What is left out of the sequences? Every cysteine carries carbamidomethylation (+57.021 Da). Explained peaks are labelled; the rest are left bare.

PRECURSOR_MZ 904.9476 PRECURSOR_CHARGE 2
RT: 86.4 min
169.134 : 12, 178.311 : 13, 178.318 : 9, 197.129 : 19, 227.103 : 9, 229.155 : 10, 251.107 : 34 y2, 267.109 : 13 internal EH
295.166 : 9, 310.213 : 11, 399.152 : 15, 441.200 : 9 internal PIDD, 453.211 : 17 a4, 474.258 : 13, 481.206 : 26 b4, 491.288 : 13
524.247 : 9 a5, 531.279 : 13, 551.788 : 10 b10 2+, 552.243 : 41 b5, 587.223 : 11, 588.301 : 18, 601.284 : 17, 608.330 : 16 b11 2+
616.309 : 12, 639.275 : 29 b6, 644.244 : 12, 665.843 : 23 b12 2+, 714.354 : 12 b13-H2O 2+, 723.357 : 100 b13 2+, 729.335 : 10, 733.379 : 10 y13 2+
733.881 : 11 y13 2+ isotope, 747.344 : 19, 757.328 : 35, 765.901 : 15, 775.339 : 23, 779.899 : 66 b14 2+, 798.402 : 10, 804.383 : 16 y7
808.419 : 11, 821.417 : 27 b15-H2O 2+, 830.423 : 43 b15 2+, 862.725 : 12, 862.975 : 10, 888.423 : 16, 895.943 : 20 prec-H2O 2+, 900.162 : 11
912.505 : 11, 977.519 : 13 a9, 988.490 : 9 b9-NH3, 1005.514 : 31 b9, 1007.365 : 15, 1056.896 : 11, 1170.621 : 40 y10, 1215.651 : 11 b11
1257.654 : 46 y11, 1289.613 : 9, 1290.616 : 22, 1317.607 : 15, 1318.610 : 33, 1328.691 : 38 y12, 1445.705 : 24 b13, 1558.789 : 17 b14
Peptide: VDEHASPRIPIDDLTM
Certainty: almost certain
Not ruled out: n/a
Mods: none
Formula: C77H125N21O27S
Monoisotopic mass: 1807.8774 Da
Bonds covered: 11 of 15
Protein match: Cadherin-related family member 2 (CDHR2, Q9BYE9)
Residues: 376-391
Protein's organism: Homo sapiens
Observed mass: 1807.881 Da
Termini: one end was not made by the enzyme

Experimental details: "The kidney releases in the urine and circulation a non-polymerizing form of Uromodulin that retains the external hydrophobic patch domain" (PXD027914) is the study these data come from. organism=Homo sapiens. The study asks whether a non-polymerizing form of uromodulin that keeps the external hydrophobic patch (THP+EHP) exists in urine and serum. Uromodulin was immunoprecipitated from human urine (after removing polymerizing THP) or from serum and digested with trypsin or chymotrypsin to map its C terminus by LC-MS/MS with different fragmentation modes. Experimental condition: method: Orbitrap Fusion Lumos, chymotrypsin digest, EThcD. The protein sample was treated with chymotrypsin for digestion. Peptides were fragmented with HCD.